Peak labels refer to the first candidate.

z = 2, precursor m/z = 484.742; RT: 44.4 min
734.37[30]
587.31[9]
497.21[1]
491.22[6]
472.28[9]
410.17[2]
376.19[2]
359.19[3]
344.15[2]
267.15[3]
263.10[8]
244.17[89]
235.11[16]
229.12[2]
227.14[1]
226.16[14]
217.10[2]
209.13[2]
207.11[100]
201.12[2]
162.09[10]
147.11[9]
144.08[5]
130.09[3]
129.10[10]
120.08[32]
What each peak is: {"y1 +K": 147.11, "y2 +P": 244.17, "y3 +N[Deamidated]": 359.19, "y4 +L": 472.28, "y5 +D": 587.31, "y6 +F": 734.37, "b2 +SF": 235.11, "b4 +FD": 497.21, "y1-H2O": 129.10, "y1-NH3": 130.09, "y2-H2O": 226.16, "y2-NH3": 227.14, "b2-H2O": 217.10, "a2": 207.11, "internal DL-CO": 201.12, "internal DL": 229.12, "internal FD": 263.10, "internal DLN[Deamidated]": 344.15, "internal FDL": 376.19, "internal FFD": 410.17, "internal FDLN[Deamidated]": 491.22, "immonium F": 120.08}
Top candidate: SFFDLN[Deamidated]PK
Reliability: 0.99
Other possibilities: nothing close
Mods: deamidation on N6
Elemental formula: C46H65N9O14
Theoretical neutral mass: 967.4651 Da
Order not fixed by the main ion series: S1-F2

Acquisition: Sample organism: Homo sapiens. For these spectra the fragmentation method was HCD.